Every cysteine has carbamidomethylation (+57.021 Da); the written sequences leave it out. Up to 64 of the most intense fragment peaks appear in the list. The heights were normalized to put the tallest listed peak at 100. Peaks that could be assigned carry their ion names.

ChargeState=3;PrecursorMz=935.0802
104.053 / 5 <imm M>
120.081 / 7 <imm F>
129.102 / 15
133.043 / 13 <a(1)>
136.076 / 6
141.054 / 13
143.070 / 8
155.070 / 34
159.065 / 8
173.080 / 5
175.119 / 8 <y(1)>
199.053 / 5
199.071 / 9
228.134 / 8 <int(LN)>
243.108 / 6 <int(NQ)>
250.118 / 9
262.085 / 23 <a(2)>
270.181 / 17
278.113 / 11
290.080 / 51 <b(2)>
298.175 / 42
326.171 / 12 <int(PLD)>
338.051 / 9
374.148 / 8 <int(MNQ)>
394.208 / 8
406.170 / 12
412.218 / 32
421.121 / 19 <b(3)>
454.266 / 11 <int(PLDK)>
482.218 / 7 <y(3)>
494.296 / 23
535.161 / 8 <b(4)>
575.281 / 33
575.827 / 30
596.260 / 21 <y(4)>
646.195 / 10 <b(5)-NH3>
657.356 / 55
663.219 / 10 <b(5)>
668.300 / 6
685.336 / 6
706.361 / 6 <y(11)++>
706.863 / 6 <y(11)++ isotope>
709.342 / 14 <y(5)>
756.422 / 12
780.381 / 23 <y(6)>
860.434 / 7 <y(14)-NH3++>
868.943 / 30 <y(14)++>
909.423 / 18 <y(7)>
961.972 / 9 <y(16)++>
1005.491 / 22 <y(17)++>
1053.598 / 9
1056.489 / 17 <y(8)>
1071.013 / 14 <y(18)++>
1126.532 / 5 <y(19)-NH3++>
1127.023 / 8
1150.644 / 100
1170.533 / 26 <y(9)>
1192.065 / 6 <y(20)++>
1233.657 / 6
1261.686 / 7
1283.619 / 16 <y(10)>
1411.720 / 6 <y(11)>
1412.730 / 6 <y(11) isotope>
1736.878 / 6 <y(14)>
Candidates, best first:
- CEMNQMSGEPLDKLNFEAINFCR 0.99
Modified residues: only the fixed ones; Elemental formula: C117H183N33O39S4; Error: -1.6 ppm; Bonds covered: 17 of 22; Source protein: Long-chain-fatty-acid--CoA ligase ACSBG2 (ACSBG2, Q5FVE4); Location: 561-583; Residues whose order the peaks leave open: C1-E2, G8-E9, P10-D12, F21-C22

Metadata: This one is from Homo sapiens. The sample: material: ejaculated spermatozoa. Protein cleavage by trypsin. Ion dissociation was performed by HCD.